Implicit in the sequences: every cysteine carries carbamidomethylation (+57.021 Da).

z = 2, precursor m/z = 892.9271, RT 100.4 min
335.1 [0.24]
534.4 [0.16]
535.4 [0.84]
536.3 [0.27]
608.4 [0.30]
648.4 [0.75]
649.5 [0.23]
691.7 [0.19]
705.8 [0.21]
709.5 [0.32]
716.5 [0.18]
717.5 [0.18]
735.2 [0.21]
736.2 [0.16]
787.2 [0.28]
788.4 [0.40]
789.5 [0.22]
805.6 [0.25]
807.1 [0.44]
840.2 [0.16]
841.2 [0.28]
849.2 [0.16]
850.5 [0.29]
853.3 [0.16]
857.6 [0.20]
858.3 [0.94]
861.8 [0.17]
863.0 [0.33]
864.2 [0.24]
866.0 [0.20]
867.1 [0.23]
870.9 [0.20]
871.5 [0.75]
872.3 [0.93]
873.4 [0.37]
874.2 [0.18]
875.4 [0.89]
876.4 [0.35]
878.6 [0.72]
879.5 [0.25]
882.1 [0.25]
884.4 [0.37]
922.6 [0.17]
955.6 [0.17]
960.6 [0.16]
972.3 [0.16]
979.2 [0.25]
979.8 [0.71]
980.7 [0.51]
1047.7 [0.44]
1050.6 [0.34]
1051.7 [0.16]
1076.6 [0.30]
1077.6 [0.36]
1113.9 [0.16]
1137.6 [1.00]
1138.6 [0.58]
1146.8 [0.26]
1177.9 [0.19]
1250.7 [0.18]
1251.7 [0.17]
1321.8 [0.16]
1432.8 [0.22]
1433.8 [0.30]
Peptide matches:
  (carb)-EYQAISAGNVTSWSTK - 90%
Modified residues: carbamylation on the N-terminus | Molecular formula: C77H117N21O28 | Calculated mass: 1783.8377 Da | Protein's organism: Bacillus subtilis | Precursor neutral mass: 1783.840 Da
Ions assigned: 335.1 = y3 +STK, 608.4 = y5 +SW, 709.5 = y6 +T, 922.6 = y8 +NV, 979.8 = y9 +G, 1050.6 = y10 +A, 1137.6 = y11 +S, 1250.7 = y12 +I, 1321.8 = y13 +A, 807.1 = y15^2 +YQ, 535.4 = b4, 648.4 = b5 +I, 735.2 = b6 +S, 1076.6 = b10, 788.4 = b7-H2O, 960.6 = b9-NH3, 1433.8 = b13-NH3, 1432.8 = b13-H2O or y14-NH3, 884.4 = p-H2O^2, 536.3 = b4 iso1, 649.5 = b5 iso1, 980.7 = y9 iso1, 1051.7 = y10 iso1, 1138.6 = y11 iso1, 1251.7 = y12 iso1

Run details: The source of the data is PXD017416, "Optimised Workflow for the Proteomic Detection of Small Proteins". organism=Bacillus subtilis subsp. subtilis str. 168. Recorded for this sample: strain: 168 trp+; material: cells; extract: Lys-C digest; method: LTQ Orbitrap Elite, CID. Fragmentation was carried out by CID. MS2 resolution: low (0.5 m/z tolerance).